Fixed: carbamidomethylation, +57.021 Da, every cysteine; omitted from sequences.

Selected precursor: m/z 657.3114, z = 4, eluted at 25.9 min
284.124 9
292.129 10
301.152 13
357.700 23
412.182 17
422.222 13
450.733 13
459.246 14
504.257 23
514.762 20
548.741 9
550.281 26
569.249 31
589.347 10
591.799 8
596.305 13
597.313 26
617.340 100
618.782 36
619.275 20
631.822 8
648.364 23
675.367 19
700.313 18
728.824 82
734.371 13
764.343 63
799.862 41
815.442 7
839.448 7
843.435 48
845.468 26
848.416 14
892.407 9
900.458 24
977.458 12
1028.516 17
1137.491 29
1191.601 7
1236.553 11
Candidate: FRAELPEGQAAGYVCENHGAFFR (prob. 99%)
Mods: only the fixed ones; Formula: C117H168N34O34S; Monoisotopic mass: 2625.2183 Da; Backbone bonds with an ion: 15 of 22; Protein: Homogentisate 1,2-dioxygenase (hmgA, Q1D8L9); Location: 192-214; Organism: Myxococcus xanthus; Neutral mass: 2625.216 Da; Order not shown by the fragments: F1-E4, G19-R23
Peak assignments:
mz,ion
597.313,y5
734.371,y6
848.416,y7
977.458,y8
1137.491,y9
569.249,y9++
1236.553,y10
618.782,y10++
700.313,y11++
728.824,y12++
764.343,y13++
799.862,y14++
892.407,y16++
504.257,b4
617.340,b5
357.700,b6++
843.435,b7
422.222,b7++
900.458,b8
450.733,b8++
1028.516,b9
514.762,b9++
550.281,b10++
589.347,a5
815.442,a7
284.124,internal PEG
292.129,internal AGY
412.182,internal PEGQ

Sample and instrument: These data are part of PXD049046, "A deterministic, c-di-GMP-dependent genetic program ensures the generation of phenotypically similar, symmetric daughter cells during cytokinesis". Sample species: Myxococcus xanthus. The sample: material: cells; treatment: biotin 100 µM and cephalexin 35 µg/ml; time: 4 h; medium: 1% CTT liquid medium; extract: streptavidin enrichment of biotinylated proteins, on-bead tryptic digest. Cleaved with trypsin. The spectra come from Orbitrap Exploris 480, and fragmentation was by HCD.